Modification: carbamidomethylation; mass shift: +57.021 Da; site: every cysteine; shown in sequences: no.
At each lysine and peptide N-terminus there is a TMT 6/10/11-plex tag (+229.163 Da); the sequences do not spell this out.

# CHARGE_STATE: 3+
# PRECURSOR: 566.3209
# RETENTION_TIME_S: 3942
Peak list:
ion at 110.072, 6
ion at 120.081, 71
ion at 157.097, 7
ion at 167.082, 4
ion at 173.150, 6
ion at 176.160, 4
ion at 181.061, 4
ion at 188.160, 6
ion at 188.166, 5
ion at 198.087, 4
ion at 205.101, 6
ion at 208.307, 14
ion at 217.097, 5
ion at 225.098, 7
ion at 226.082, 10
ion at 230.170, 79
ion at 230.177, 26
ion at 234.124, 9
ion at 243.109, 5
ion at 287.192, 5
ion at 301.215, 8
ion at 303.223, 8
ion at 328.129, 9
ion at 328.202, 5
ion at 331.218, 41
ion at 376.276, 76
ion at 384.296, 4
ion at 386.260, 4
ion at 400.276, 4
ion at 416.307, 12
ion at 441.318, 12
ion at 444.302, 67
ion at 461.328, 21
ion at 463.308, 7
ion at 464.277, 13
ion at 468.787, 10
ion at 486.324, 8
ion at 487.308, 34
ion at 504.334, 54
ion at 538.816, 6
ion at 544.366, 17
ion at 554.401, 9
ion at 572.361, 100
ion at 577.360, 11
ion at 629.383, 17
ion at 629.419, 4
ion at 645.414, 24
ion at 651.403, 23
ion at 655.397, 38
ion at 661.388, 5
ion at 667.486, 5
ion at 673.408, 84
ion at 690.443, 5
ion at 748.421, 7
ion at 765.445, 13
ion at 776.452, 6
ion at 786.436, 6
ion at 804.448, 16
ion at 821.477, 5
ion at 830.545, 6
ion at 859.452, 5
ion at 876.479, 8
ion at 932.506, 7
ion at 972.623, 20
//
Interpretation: TLQTMQNFQK (near certain, 99%)
Error: +1.5 ppm
Matched intensity: 71%
Neutral mass: 1695.941 Da
What each peak is:
* 120.081 = immonium F
* 230.170 = tag ion
* 243.109 = int QN
* 303.223 = a1
* 331.218 = b1
* 376.276 = y1
* 416.307 = a2
* 444.302 = b2
* 486.324 = y2-H2O
* 487.308 = y2-NH3
* 504.334 = y2
* 544.366 = a3
* 572.361 = b3
* 645.414 = a4
* 651.403 = y3
* 655.397 = b4-H2O
* 673.408 = b4
* 748.421 = y4-NH3
* 765.445 = y4
* 776.452 = a5
* 786.436 = b5-H2O
* 804.448 = b5
* 876.479 = y5-NH3
* 932.506 = b6

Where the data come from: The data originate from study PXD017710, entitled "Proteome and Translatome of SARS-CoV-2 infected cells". Source organism: Homo sapiens. Experimental condition: run type: fraction series; material: cells; fraction: 7. Digested with trypsin. Spectra were recorded on Q Exactive HF using HCD fragmentation.